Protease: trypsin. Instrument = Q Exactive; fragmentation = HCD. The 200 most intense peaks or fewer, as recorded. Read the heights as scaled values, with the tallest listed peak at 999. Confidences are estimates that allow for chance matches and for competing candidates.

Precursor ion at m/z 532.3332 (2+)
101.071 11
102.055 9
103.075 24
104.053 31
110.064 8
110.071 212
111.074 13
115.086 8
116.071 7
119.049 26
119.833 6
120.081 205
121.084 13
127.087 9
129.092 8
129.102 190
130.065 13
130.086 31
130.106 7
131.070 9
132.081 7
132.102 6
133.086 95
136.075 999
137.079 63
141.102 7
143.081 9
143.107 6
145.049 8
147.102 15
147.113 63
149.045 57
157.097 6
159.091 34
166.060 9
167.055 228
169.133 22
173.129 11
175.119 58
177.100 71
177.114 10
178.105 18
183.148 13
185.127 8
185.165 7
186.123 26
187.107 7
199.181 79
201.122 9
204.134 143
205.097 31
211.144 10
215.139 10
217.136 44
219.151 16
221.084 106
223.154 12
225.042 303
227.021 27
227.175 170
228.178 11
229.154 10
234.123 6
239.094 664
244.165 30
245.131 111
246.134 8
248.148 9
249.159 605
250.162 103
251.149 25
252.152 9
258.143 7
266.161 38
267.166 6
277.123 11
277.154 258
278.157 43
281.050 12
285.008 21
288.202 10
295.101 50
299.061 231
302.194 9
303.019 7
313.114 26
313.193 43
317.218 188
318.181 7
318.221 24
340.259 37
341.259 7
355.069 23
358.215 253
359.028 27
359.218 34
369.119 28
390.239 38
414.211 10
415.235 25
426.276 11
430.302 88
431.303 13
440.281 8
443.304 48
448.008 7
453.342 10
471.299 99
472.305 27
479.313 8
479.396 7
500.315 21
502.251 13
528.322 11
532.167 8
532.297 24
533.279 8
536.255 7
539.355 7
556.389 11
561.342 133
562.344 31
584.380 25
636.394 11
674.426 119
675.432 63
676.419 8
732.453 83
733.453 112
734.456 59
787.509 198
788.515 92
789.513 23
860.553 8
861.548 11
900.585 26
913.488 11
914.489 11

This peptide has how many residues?
The peptide has 9 residues.

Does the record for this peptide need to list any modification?
No, nothing to report.

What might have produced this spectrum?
{"YLLLMLLGK": "secure"}

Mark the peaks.
136.075 imm Y
249.159 a_2
277.154 b_2
358.215 internal LLM
787.509 y_7
129.102 y_1-H2O
317.218 y_3
227.175 internal LL
204.134 y_2
561.342 y_5
674.426 y_6
245.131 internal LM
250.162 a_2 isotope
471.299 internal LLLM
788.515 y_7 isotope
430.302 y_4
199.181 internal LL-CO
137.079 imm Y isotope
675.432 y_6 isotope
147.113 y_1
217.136 internal LM-CO
278.157 b_2 isotope
390.239 b_3
340.259 internal LLL
359.218 internal LLM isotope
562.344 y_5 isotope
130.086 y_1-NH3
104.053 imm M
472.305 internal LLLM isotope
900.585 y_8
186.123 y_2-H2O
415.235 internal MLLG
318.221 y_3 isotope
789.513 y_7 2nd isotope
431.303 y_4 isotope
228.178 internal LL isotope
246.134 internal LM isotope
130.106 y_1-H2O isotope
187.107 y_2-NH3
341.259 internal LLL isotope